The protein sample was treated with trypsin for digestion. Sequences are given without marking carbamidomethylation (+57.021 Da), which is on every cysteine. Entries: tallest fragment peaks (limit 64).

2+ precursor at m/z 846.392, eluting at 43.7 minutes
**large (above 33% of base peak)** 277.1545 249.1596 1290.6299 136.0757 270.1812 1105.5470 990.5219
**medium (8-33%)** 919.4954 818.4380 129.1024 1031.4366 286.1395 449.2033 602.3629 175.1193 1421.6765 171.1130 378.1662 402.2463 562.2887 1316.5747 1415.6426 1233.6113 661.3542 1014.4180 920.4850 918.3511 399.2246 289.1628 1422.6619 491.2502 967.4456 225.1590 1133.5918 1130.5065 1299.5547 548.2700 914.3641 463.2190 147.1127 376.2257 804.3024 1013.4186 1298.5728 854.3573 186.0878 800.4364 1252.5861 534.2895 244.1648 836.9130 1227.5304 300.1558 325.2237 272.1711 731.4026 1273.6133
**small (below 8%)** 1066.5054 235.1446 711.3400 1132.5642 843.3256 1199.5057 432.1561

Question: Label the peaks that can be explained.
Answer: 136.08 -> Y immonium, 171.11 -> y2-H2O, 249.16 -> a2, 277.15 -> b2, 286.14 -> y3-NH3, 376.23 -> b3, 378.17 -> internal YVD, 399.22 -> internal DAVI, 449.20 -> internal YVDA, 491.25 -> b4, 534.29 -> a5, 562.29 -> b5, 661.35 -> b6, 804.30 -> y7, 854.36 -> y8-CH4SO, 918.35 -> y8, 967.45 -> y9-CH4SO, 1014.42 -> y9-NH3, 1031.44 -> y9, 1066.51 -> y10-CH4SO, 1130.51 -> y10, 1298.57 -> y12-H2O, 1299.55 -> y12-NH3, 1316.57 -> y12, 1415.64 -> y13

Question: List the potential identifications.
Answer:
1. IYVDAVINHM(ox)CGNAV: probable

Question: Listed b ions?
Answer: b2, b3, b4, b5 and b6.

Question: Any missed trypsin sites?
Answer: It has none.

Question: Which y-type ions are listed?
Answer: y7, y8, y9, y10, y12 and y13.

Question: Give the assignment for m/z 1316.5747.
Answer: m/z 1316.5747 is due to y12, that is, the last 12 residues (DAVINHMCGNAV), charge 1+.